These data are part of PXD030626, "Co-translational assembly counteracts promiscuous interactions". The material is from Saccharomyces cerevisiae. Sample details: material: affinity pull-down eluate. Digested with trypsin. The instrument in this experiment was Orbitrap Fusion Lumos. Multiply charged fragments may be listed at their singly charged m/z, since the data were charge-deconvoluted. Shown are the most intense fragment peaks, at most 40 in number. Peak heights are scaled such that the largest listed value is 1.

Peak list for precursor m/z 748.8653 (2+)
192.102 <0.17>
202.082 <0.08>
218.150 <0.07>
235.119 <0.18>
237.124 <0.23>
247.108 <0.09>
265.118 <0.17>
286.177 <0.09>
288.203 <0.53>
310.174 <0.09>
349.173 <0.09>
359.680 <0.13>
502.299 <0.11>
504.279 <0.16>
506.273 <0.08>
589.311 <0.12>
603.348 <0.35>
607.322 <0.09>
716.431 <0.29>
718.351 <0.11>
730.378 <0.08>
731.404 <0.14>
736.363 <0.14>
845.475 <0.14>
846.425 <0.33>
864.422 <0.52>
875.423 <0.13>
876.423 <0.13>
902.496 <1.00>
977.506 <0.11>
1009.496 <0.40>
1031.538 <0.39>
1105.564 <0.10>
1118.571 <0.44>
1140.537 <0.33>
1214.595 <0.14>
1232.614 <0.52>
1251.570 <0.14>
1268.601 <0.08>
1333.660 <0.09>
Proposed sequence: YTNSEGEIVTDLR, 99%
Modified residues: none | Elemental formula: C63H101N17O25 | Calculated monoisotopic mass: 1495.7155 Da | Mass error: +0.4 ppm | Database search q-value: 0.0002 | From protein: Glycerophosphocholine phosphodiesterase GDE1 (GDE1, Q02979) | Residues: 368-380
Annotation:
mz,ion
902.496,y8
288.203,y2
1232.614,y11
1118.571,y10
1031.538,y9
603.348,y5
716.431,y6
237.124,a2
265.118,b2
504.279,y4
845.475,y7
1214.595,y11-H2O
247.108,b2-H2O
1333.660,y12
202.082,int(NS)